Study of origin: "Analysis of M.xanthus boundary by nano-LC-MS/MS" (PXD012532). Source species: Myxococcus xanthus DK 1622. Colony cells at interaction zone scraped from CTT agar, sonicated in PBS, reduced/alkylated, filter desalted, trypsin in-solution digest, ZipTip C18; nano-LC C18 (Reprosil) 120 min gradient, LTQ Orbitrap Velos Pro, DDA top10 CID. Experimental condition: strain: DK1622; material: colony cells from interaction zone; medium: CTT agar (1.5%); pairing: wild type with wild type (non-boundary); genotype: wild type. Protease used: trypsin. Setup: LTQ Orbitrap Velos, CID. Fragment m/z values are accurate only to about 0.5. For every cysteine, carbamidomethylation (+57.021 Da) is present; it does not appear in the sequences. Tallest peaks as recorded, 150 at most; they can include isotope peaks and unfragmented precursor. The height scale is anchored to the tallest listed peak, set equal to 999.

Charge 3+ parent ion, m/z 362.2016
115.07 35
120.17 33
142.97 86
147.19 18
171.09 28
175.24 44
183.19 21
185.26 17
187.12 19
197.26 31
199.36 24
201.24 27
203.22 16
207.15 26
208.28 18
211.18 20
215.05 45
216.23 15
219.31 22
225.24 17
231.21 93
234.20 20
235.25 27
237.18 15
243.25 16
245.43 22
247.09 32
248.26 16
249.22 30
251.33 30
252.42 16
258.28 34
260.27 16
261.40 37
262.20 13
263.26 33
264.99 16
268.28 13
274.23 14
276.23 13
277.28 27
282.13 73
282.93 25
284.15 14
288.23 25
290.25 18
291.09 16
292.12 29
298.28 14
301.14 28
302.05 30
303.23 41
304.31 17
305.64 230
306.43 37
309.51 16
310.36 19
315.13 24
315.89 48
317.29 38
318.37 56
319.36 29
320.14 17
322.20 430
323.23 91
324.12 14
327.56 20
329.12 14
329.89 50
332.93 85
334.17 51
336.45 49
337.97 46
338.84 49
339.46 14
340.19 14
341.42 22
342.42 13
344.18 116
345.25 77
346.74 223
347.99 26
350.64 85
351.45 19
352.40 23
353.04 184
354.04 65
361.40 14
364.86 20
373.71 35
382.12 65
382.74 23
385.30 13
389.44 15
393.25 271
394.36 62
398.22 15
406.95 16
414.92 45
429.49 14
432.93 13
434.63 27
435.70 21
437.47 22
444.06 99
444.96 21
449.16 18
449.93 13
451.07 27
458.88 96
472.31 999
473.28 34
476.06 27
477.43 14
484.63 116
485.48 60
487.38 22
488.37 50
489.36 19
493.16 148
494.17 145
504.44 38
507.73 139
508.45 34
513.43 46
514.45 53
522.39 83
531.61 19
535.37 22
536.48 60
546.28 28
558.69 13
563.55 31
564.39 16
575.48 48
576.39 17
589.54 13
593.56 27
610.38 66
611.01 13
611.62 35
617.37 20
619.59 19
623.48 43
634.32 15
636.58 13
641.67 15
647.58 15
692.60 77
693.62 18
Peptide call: VVHLNEAFR, probability 99%
Intensity explained: 19%
Backbone bonds with an ion: 6 of 8
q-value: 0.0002
Protein match: Biosynthetic arginine decarboxylase (speA, Q1D8R4)
Species: Myxococcus xanthus
Stretches of unproven order: H3-N5
Ion assignments: y2+ at 322.20, y3+ at 393.25, b6++ at 346.74, y8++ at 493.16, y7++ at 444.06, y4+ at 522.39, y3+ isotope at 394.36, y1+ at 175.24, immonium F at 120.17